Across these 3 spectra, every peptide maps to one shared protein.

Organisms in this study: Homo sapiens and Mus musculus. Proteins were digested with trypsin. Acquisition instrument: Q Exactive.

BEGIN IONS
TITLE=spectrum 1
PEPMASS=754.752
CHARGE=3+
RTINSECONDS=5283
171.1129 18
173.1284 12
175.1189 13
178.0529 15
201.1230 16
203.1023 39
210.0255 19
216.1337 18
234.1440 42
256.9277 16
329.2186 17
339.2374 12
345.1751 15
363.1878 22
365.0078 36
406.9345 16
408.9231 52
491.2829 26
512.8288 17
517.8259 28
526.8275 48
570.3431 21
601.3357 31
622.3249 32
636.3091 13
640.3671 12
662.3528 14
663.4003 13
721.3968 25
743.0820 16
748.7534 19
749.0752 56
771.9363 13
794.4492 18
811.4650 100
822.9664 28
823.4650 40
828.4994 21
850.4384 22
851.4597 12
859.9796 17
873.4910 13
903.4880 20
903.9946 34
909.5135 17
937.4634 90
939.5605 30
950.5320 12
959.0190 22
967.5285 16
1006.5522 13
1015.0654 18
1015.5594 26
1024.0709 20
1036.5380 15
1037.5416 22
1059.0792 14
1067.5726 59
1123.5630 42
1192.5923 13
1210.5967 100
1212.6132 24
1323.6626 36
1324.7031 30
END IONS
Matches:
1. KSIQSGPLKISSVSEVMKESK - 99%
Peak assignments:
- int(SI-CO), 173.1284
- int(SI), 201.1230
- b_2, 216.1337
- y_2, 234.1440
- b_3, 329.2186
- int(PLK), 339.2374
- y_3-H2O, 345.1751
- y_3, 363.1878
- y_4, 491.2829
- b_10-H2O²⁺, 517.8259
- b_10²⁺, 526.8275
- b_11²⁺, 570.3431
- b_6, 601.3357
- y_5, 622.3249
- y_12²⁺, 662.3528
- b_13²⁺, 663.4003
- y_6, 721.3968
- prec-H2O³⁺, 748.7534
- prec-NH3³⁺, 749.0752
- b_8-NH3, 794.4492
- b_8, 811.4650
- y_7, 850.4384
- y_16-NH3²⁺, 851.4597
- y_16²⁺, 859.9796
- y_17²⁺, 903.4880
- y_17²⁺ M+1, 903.9946
- y_8, 937.4634
- b_9, 939.5605
- b_18²⁺, 950.5320
- y_18-NH3²⁺, 959.0190
- y_18²⁺, 967.5285
- b_19-NH3²⁺, 1006.5522
- b_19²⁺, 1015.0654
- y_19-NH3²⁺, 1015.5594
- y_19²⁺, 1024.0709
- y_9, 1036.5380
- y_20-NH3²⁺, 1059.0792
- y_20²⁺, 1067.5726
- y_10, 1123.5630
- y_11-H2O, 1192.5923
- y_11, 1210.5967
- y_12, 1323.6626

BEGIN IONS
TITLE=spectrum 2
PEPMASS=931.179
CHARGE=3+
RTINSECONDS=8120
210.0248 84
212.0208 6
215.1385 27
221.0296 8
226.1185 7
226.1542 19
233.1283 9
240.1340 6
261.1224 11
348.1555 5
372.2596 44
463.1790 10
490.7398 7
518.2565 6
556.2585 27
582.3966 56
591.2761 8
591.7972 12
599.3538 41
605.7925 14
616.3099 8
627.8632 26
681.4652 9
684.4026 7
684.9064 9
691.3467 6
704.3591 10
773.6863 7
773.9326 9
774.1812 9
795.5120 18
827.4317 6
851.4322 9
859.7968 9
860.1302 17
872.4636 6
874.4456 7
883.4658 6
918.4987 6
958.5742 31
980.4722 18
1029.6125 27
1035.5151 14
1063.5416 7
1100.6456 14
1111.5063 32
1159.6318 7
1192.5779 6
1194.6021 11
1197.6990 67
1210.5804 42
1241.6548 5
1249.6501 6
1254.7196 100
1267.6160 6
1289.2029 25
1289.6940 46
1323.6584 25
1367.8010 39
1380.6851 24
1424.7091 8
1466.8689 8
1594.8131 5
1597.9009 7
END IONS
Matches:
1. TIPYSDKLFEMVLGPAAYNVPLPKK - 99%
Peak assignments:
- b_2, 215.1385
- int(GPA), 226.1185
- int(PK), 226.1542
- int(PY-CO), 233.1283
- int(PAA), 240.1340
- int(PY), 261.1224
- int(PYS), 348.1555
- y_3, 372.2596
- int(PYSD), 463.1790
- y_5, 582.3966
- int(PYSDK), 591.2761
- y_11²⁺, 599.3538
- int(PAAYNV), 616.3099
- y_12²⁺, 627.8632
- y_6, 681.4652
- y_13²⁺, 684.4026
- y_13²⁺ M+1, 684.9064
- int(PYSDKL), 704.3591
- y_7, 795.5120
- y_23³⁺, 859.7968
- y_23³⁺ M+1, 860.1302
- b_8, 918.4987
- y_8, 958.5742
- y_9, 1029.6125
- y_10, 1100.6456
- b_10, 1194.6021
- y_11, 1197.6990
- y_12, 1254.7196
- y_23²⁺, 1289.2029
- y_23²⁺ M+1, 1289.6940
- y_13, 1367.8010
- b_12, 1424.7091
- y_14, 1466.8689
- b_14, 1594.8131
- y_15, 1597.9009

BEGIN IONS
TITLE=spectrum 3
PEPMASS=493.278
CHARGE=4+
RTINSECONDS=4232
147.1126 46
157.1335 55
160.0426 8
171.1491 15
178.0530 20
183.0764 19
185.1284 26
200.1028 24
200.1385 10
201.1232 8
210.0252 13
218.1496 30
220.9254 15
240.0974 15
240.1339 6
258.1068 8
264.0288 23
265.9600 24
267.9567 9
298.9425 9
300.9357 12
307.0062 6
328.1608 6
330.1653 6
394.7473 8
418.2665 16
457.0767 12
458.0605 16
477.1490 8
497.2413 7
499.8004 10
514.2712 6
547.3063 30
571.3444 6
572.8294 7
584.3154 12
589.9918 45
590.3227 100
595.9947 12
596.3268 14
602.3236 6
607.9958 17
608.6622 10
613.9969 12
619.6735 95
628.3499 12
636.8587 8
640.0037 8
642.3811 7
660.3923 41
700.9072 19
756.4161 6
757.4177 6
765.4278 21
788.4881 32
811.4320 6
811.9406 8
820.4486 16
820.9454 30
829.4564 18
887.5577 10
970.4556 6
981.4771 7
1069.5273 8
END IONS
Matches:
1. LAQQEKQEQVKIESLAK - 99%
Peak assignments:
- y_1, 147.1126
- a_2, 157.1335
- b_2, 185.1284
- int(AQ), 200.1028
- y_2-H2O, 200.1385
- y_2-NH3, 201.1232
- y_2, 218.1496
- int(QE-H2O), 240.0974
- int(QE), 258.1068
- int(AQQ), 328.1608
- int(IES), 330.1653
- y_7²⁺, 394.7473
- y_4, 418.2665
- y_9-NH3²⁺, 499.8004
- y_5, 547.3063
- y_10²⁺, 572.8294
- y_15³⁺, 595.9947
- y_15³⁺ M+1, 596.3268
- b_16³⁺, 608.6622
- y_16³⁺, 619.6735
- y_11-NH3²⁺, 628.3499
- y_11²⁺, 636.8587
- y_6-H2O, 642.3811
- y_6, 660.3923
- y_12²⁺, 700.9072
- y_13-H2O²⁺, 756.4161
- y_13²⁺, 765.4278
- y_7, 788.4881
- b_14-H2O²⁺, 811.4320
- b_14-H2O²⁺ M+1, 811.9406
- y_14-NH3²⁺, 820.9454
- y_14²⁺, 829.4564
- y_8, 887.5577

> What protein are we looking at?
MICOS complex subunit MIC60 (IMMT, Q16891, Homo sapiens).

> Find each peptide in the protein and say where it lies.
TIPYSDKLFEMVLGPAAYNVPLPKK (78-102), KSIQSGPLKISSVSEVMKESK (102-122), LAQQEKQEQVKIESLAK (206-222).

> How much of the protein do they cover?
62 of 758 residues, which is 8%.